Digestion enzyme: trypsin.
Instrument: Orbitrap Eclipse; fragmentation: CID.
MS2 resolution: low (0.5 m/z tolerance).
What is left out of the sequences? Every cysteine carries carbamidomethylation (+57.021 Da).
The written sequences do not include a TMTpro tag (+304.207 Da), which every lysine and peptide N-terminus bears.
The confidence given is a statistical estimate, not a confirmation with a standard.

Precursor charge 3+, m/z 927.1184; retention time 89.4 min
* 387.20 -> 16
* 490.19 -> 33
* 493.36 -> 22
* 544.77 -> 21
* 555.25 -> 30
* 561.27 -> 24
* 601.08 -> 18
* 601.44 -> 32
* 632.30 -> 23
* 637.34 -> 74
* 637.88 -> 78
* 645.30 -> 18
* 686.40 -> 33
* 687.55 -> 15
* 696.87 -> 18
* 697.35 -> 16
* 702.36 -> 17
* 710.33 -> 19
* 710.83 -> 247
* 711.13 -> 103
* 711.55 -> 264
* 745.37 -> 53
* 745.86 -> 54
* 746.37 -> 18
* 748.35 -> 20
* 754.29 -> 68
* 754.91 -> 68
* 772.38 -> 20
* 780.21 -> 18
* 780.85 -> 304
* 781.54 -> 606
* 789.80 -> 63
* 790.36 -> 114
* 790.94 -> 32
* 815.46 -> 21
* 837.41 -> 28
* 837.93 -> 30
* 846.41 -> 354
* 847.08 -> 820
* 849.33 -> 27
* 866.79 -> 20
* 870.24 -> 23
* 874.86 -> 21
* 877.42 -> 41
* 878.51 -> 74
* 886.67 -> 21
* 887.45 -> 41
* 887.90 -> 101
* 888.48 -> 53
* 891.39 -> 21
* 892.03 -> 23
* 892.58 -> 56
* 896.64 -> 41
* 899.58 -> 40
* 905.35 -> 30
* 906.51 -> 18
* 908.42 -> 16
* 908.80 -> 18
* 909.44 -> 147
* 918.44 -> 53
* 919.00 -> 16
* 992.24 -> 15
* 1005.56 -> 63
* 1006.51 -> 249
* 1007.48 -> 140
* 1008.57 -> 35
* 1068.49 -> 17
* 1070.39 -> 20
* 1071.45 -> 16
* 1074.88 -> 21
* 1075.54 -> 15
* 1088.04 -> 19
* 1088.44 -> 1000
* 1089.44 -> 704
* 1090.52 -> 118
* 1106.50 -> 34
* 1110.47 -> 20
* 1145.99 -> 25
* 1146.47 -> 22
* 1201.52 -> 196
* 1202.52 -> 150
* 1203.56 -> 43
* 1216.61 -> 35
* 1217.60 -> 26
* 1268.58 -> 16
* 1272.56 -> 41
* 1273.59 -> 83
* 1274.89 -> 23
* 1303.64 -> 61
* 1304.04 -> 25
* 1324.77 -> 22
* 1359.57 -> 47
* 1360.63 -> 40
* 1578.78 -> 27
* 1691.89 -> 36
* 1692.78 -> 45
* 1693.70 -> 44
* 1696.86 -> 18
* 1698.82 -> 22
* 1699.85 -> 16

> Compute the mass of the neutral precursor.
2778.333 Da, which is the difference m/z − 1.00728 multiplied by 3.

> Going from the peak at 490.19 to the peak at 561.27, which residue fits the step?
Observed difference: 71.08. Matching residue: alanine (A). Residue mass: 71.04.

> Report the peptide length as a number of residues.
Residues: 23.

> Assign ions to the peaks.
490.19	y_4
561.27	y_5
632.30	y_6
1088.44	y_10
544.77	y_10++
1201.52	y_11
601.44	y_11++
1272.56	y_12
1359.57	y_13
887.90	y_17++
493.36	b_2
877.42	b_5
1006.51	b_6
1216.61	b_8
1273.59	b_9
710.83	b_10++
1578.78	b_12
790.36	b_12++
1691.89	b_13
846.41	b_13++
780.85	b_12-H2O++
1007.48	b_6 M+1
1089.44	y_10 M+1
1202.52	y_11 M+1
1217.60	b_8 M+1
1360.63	y_13 M+1
1692.78	b_13 M+1

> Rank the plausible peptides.
STPTWEPLGFSALPDDEAADEAR (confidence 99%)

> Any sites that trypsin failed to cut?
Count: 0.

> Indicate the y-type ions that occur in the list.
y4, y5, y6, y10, y11, y12, y13 and y17.